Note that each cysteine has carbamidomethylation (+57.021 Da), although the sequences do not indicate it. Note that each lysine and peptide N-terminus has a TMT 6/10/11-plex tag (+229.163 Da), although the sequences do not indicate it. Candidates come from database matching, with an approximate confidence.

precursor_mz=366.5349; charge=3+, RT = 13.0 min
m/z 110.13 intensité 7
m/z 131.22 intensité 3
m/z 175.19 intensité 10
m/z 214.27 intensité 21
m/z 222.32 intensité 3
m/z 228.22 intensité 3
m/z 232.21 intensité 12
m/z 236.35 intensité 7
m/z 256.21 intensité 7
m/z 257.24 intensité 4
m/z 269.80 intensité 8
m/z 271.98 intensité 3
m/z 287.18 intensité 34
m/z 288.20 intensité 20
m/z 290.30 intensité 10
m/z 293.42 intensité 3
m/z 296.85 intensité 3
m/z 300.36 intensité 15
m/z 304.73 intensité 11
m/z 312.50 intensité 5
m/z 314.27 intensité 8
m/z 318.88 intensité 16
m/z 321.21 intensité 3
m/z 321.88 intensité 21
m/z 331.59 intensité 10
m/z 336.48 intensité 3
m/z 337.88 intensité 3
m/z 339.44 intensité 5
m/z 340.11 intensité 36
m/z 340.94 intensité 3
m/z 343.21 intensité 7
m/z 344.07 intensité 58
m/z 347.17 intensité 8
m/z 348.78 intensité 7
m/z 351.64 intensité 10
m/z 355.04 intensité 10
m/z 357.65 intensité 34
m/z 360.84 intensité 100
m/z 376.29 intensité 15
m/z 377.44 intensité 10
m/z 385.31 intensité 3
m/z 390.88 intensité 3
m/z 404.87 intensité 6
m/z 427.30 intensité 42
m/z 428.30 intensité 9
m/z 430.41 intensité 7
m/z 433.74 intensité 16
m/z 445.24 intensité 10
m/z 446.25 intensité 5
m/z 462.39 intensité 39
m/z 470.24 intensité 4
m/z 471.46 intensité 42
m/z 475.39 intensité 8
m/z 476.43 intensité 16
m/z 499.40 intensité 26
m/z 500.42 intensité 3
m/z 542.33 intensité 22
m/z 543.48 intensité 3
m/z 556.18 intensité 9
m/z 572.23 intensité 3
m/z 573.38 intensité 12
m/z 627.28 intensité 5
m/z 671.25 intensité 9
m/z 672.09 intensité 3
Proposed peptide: LQAEHDR (95%)
Modified residues: only the fixed ones | Chemical formula: C43[13C]4H77N14[15N]O15 | Precursor mass error: +0.1 ppm | Bonds covered: 6 of 6 | From protein: ERC protein 2 (Erc2, Q6PH08) | Organism: Mus musculus | Order not shown by the fragments: none
Fragment matches: p-H2O^3 = 360.84, b2 = 471.46, y3 = 427.30, b6^2 = 462.39, b3 = 542.33, y3^2 = 214.27, y1 = 175.19, y2 = 290.30, y3 13C = 428.30, y4 = 556.18, y5^2 = 314.27, b1 = 343.21, imm. H = 110.13, b5^2 = 404.87, y5 = 627.28, b3 13C = 543.48

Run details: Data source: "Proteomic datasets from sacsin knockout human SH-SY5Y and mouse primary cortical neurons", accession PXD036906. Species sampled: Mus musculus. For digestion, trypsin was used. Fragmentation type: CID. The fragment scans are low resolution (about ±0.5 m/z).